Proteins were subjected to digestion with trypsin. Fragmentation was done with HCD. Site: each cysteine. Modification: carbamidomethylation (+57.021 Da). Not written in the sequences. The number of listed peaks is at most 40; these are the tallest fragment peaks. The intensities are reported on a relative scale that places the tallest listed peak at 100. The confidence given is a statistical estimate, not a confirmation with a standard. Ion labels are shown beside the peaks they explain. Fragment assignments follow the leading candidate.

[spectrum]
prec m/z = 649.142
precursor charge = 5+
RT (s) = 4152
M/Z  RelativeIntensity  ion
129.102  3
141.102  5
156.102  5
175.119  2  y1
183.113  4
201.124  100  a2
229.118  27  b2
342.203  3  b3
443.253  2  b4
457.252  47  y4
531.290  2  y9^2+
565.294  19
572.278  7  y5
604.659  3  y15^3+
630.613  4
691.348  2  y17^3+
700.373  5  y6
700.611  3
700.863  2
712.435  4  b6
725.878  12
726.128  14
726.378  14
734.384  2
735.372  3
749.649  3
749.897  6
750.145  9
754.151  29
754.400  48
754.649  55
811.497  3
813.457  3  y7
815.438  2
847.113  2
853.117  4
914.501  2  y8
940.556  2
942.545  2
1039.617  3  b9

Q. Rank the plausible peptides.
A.
1. DILTLRLDVMMETENRLHFTIKDPANR, probability 99%

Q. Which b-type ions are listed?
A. b2, b3, b4, b6 and b9.

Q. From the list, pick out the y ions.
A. y1, y4, y5, y6, y7, y8, y9, y15 and y17.

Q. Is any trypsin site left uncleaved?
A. The sequence shows 3: after R6, R16 and K22.

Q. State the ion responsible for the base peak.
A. mz=201.124; ion=a2; description=the first 2 residues (DI), charge 1+, minus CO